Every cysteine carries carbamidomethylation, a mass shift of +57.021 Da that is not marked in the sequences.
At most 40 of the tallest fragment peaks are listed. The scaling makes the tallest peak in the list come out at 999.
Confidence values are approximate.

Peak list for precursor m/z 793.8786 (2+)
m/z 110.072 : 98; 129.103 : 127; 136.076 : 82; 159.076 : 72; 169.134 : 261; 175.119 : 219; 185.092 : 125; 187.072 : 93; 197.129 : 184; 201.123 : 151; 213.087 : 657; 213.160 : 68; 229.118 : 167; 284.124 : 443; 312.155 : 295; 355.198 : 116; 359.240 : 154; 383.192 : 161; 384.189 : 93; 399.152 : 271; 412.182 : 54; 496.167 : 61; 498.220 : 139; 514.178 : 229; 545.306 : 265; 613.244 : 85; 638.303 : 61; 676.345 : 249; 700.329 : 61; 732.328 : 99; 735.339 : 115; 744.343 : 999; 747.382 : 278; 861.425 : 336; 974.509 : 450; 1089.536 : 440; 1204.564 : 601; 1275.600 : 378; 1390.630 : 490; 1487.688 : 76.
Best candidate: VPDAN(deam)DLNAMGEALR
Confidence: near certain, 99%
Molecular formula: C65H107N19O25S
Share of listed intensity explained: 92%
Measured neutral mass: 1585.743 Da
Residues the ladder does not order: G11-E12, A13-L14
Fragment assignments: 159.076 (int DA-CO), 169.134 (a2), 175.119 (y1), 185.092 (int PD-CO), 187.072 (int DA), 197.129 (b2), 201.123 (int DL-CO), 213.087 (int PD), 229.118 (int DL), 284.124 (int PDA), 312.155 (b3), 355.198 (a4), 359.240 (y3), 383.192 (b4), 399.152 (int PDAN(deam)), 498.220 (b5), 514.178 (int PDAN(deam)D), 545.306 (y5), 613.244 (b6), 638.303 (y12^2+), 676.345 (y6), 735.339 (y14-H2O^2+), 744.343 (y14^2+), 747.382 (y7), 861.425 (y8), 974.509 (y9), 1089.536 (y10), 1204.564 (y11), 1275.600 (y12), 1390.630 (y13), 1487.688 (y14)

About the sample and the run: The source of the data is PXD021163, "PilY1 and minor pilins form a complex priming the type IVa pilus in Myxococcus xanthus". Material from Myxococcus xanthus DK 1622 was analysed. Cells lysed in 2% SLS at 95 °C, reduced (TCEP), alkylated (iodoacetamide), acetone precipitated, trypsin digested, C18 desalted; nanoLC C18 120 min gradient on Q Exactive Plus, data-dependent MS/MS, label-free quantification (iBAQ). Experimental condition: strain: DK1622 derivative. Peptides were produced with trypsin as the protease.